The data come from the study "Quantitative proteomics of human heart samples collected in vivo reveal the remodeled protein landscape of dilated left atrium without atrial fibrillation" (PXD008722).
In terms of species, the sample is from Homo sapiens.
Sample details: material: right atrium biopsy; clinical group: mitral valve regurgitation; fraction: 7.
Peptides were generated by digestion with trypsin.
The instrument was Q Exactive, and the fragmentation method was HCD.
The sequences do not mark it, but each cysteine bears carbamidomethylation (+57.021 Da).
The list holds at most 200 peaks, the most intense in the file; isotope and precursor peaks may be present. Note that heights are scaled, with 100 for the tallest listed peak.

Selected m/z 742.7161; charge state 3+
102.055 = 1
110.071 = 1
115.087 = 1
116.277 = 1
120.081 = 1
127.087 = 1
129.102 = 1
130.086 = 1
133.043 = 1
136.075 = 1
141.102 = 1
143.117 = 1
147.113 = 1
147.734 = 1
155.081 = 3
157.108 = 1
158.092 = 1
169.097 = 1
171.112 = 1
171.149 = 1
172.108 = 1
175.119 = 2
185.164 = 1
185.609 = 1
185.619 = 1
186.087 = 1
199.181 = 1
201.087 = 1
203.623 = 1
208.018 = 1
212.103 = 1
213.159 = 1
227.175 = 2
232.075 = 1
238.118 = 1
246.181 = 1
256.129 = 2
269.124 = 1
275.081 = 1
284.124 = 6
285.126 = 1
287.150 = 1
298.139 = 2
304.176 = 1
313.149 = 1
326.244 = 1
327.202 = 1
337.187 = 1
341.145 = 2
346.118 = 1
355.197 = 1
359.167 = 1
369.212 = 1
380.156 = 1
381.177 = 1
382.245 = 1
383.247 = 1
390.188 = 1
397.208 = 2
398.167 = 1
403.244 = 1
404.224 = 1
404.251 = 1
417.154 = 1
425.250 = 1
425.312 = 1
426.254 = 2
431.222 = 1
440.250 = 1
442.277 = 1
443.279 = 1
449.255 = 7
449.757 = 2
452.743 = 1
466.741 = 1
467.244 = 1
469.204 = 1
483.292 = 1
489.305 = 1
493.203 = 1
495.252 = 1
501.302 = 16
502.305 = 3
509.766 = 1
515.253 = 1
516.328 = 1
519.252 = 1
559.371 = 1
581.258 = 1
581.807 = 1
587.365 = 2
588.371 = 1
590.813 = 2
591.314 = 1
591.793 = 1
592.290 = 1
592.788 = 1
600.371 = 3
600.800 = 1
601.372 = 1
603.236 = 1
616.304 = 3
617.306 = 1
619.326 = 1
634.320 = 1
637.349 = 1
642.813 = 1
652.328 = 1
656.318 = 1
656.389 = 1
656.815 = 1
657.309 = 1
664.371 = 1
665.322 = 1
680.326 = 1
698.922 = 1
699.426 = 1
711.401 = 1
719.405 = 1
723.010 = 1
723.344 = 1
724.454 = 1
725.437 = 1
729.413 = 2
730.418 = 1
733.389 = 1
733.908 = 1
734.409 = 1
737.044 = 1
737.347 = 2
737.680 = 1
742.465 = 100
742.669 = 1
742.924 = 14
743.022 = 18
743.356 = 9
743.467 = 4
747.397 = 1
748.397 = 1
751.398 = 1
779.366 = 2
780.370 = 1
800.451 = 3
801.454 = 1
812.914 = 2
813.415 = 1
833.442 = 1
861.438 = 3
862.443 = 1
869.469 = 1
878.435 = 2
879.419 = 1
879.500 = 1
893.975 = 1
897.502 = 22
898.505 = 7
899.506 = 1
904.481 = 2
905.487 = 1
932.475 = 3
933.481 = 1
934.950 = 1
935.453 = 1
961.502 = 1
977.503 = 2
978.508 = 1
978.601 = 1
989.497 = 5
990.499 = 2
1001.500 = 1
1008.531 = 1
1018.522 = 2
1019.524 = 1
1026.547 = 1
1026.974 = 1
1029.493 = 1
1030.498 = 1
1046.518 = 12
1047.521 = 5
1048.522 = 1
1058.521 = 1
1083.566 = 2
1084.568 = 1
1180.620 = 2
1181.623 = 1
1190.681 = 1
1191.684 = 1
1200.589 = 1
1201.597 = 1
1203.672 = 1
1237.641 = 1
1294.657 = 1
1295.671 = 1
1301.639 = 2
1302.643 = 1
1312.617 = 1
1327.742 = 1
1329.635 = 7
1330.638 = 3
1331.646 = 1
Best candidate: FRVLACNAGGPGEPAEVPGTVK, probability 99%
Mods: only the fixed ones
Monoisotopic mass: 2225.1263 Da
Precursor error: +0.1 ppm
Bond coverage: 19 of 21
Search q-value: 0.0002
Protein's organism: Homo sapiens
Neutral mass: 2225.126 Da
Identified fragments: 147.113 = y1 +K | 246.181 = y2 +V | 404.251 = y4 +GT | 501.302 = y5 +P | 600.371 = y6 +V | 729.413 = y7 +E | 800.451 = y8 +A | 897.502 = y9 +P | 449.255 = y9 2+ | 1026.547 = y10 +E | 1083.566 = y11 +G | 1180.620 = y12 +P | 590.813 = y12 2+ | 1237.641 = y13 +G | 619.326 = y13 2+ | 1294.657 = y14 +G | 304.176 = b2 +FR | 403.244 = b3 +V | 516.328 = b4 +L | 587.365 = b5 +A | 747.397 = b6 +C | 861.438 = b7 +N | 431.222 = b7 2+ | 932.475 = b8 +A | 466.741 = b8 2+ | 989.497 = b9 +G | 495.252 = b9 2+ | 1046.518 = b10 +G | 1200.589 = b12 +PG | 600.800 = b12 2+ | 1329.635 = b13 +E | 665.322 = b13 2+ | 129.102 = y1-H2O | 130.086 = y1-NH3 | 483.292 = y5-H2O | 711.401 = y7-H2O | 879.500 = y9-H2O | 440.250 = y9-H2O 2+ | 1008.531 = y10-H2O | 581.807 = y12-H2O 2+ | 287.150 = b2-NH3 | 1029.493 = b10-NH3 | 515.253 = b10-NH3 2+ | 591.793 = b12-H2O 2+ | 1312.617 = b13-NH3 | 656.318 = b13-H2O 2+ | 559.371 = a5 | 719.405 = a6 | 833.442 = a7 | 904.481 = a8 | 961.502 = a9 | 1018.522 = a10 | 1301.639 = a13 | 737.044 = precursor-NH3 3+ | 127.087 = GP-CO internal | 141.102 = PA-CO internal | 155.081 = GP internal | 158.092 = NA-CO internal | 169.097 = PA internal | 185.164 = VL-CO internal | 186.087 = NA internal | 201.087 = AE internal | 212.103 = GGP internal | 213.159 = VL internal | 232.075 = AC internal | 238.118 = PGT-H2O internal | 256.129 = PGT internal | 269.124 = GGPG internal | 275.081 = CN internal | 284.124 = PGE internal | 298.139 = EPA internal | 341.145 = GPGE internal | 346.118 = ACN internal | 355.197 = VPGT internal | 381.177 = PGEP internal | 397.208 = PAEV internal | 417.154 = ACNA internal | 581.258 = PGEPAE internal | 102.055 = imm(E) | 120.081 = imm(F) | 133.043 = imm(C(cam)) | 285.126 = PGE internal isotope | 449.757 = y9 2+ isotope | 467.244 = b8 2+ isotope | 502.305 = y5 isotope | 588.371 = b5 isotope | 591.314 = y12 2+ isotope | 592.290 = b12-H2O 2+ isotope | 592.788 = b12-H2O 2+ 2nd isotope | 601.372 = y6 isotope | 730.418 = y7 isotope | 748.397 = b6 isotope | 801.454 = y8 isotope | 862.443 = b7 isotope | 898.505 = y9 isotope | 899.506 = y9 2nd isotope | 905.487 = a8 isotope | 933.481 = b8 isotope | 990.499 = b9 isotope | 1019.524 = a10 isotope | 1030.498 = b10-NH3 isotope | 1047.521 = b10 isotope | 1048.522 = b10 2nd isotope | 1084.568 = y11 isotope | 1181.623 = y12 isotope | 1201.597 = b12 isotope | 1295.671 = y14 isotope | 1302.643 = a13 isotope | 1330.638 = b13 isotope | 1331.646 = b13 2nd isotope